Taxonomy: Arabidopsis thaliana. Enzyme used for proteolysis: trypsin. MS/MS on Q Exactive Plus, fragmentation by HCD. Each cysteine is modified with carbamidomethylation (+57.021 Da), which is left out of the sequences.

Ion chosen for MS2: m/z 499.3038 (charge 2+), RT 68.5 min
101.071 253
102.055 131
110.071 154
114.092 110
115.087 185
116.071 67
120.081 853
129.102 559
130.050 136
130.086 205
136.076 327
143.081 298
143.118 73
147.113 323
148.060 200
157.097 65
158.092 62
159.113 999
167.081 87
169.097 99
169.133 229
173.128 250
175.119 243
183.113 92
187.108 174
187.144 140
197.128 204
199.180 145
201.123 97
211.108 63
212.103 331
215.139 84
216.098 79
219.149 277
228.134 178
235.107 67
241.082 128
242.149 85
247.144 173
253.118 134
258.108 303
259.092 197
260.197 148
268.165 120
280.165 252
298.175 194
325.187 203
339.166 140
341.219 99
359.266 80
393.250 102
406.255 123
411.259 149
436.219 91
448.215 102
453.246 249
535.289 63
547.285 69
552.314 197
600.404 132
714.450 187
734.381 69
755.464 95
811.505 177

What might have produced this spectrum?
SVPNLQVIK [0.99]

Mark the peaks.
y1	147.113
y2	260.197
y3	359.266
y5	600.404
y6	714.450
y7	811.505
y7++	406.255
b2	187.108
y1-H2O	129.102
y1-NH3	130.086
b2-H2O	169.097
a2	159.113
PNL internal	325.187
LQV internal	341.219
PNLQ internal	453.246
PNLQV internal	552.314
imm Q	101.071

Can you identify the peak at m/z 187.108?
The identity of the m/z 187.108 peak is b2: the first 2 residues (SV), charge 1+.